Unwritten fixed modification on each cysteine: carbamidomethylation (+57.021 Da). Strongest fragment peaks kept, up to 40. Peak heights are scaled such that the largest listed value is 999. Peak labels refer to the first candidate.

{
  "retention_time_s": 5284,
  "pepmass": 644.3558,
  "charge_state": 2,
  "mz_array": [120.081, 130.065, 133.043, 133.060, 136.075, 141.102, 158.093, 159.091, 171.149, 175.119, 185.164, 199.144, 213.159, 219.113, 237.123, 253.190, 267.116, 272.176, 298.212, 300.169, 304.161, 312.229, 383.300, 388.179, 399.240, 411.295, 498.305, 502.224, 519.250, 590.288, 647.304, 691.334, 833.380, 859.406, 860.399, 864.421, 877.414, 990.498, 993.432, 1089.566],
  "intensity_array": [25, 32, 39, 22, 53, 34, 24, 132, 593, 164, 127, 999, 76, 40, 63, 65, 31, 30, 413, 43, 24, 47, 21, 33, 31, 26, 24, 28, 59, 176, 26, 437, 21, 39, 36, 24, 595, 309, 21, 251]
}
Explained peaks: 175.119 is y1 +R | 304.161 is y2 +E | 519.250 is y4 +NT | 590.288 is y5 +A | 691.334 is y6 +T | 877.414 is y7 +W | 990.498 is y8 +L | 1089.566 is y9 +V | 199.144 is b2 +VV | 298.212 is b3 +V | 411.295 is b4 +L | 158.093 is y1-NH3 | 388.179 is y3-NH3 | 502.224 is y4-NH3 | 859.406 is y7-H2O | 171.149 is a2 | 383.300 is a4 | 185.164 is int VL-CO | 213.159 is int VL | 272.176 is int LW-CO | 300.169 is int LW | 312.229 is int VVL | 399.240 is int VLW | 498.305 is int VVLW | 159.091 is imm(W)
Leading candidate: VVVLWTANTER
Chance of being right: 99%
Modified residues: none
Chemical formula: C58H94N16O17
Monoisotopic mass: 1286.6983 Da
Precursor error: -1.0 ppm
Backbone bonds with an ion: 8 of 10

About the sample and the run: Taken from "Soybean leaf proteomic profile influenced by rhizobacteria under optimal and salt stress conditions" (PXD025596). Material from Glycine max was analysed. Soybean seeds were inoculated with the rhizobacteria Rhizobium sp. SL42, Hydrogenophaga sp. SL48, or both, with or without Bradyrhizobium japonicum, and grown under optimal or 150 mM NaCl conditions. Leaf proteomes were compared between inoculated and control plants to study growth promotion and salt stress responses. Conditions of this sample: material: leaf; setting: growth chamber, vermiculite; time: 28 days after planting. The digest was prepared with trypsin. MS used: Q Exactive HF.